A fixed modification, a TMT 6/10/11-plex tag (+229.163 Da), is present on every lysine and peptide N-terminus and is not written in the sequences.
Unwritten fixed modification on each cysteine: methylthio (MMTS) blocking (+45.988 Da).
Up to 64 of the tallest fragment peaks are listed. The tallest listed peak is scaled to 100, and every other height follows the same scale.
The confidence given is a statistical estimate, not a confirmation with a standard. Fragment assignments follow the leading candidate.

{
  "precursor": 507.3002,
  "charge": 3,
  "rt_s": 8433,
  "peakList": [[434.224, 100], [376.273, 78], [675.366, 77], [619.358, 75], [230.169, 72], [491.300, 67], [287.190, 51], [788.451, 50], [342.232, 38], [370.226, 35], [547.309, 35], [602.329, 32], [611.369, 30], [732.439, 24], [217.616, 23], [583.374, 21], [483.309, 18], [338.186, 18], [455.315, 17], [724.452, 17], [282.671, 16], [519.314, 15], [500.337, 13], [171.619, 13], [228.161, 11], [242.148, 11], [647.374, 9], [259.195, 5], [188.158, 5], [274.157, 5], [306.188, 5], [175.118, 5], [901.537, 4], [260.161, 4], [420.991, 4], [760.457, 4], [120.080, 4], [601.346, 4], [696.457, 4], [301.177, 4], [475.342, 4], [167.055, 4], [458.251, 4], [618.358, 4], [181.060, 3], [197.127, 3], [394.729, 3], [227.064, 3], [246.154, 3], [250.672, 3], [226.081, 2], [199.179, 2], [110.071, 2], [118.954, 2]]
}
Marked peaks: y1 +K at 376.27, y2 +D at 491.30, y2^2 at 246.15, y3 +Q at 619.36, y4 +L at 732.44, b1 +G at 287.19, b2 +M(ox) at 434.22, b3 +L at 547.31, b4 +Q at 675.37, b5 +L at 788.45, b6 +L at 901.54, y3-18 at 601.35, y3-17 at 602.33, y3-18^2 at 301.18, b2-64 at 370.23, b3-64 at 483.31, b4-64 at 611.37, b5-64 at 724.45, a1 at 259.20, a3 at 519.31, a4 at 647.37, a5 at 760.46, LQ internal at 242.15, intact tag at 230.17
Call: GM(ox)LQLLQDK, probability 99%
Chemical formula: C61[13C]8H120N14[15N]2O19S
Calculated monoisotopic mass: 1518.8845 Da
Share of listed intensity explained: 77%
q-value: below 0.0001
Neutral mass: 1518.879 Da
Order not fixed by the main ion series: none

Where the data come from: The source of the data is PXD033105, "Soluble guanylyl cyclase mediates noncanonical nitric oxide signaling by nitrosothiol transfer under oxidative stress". The study covers Mus musculus and Rattus norvegicus. Proteins were subjected to digestion with trypsin. Mass spectrometer used: Q Exactive HF.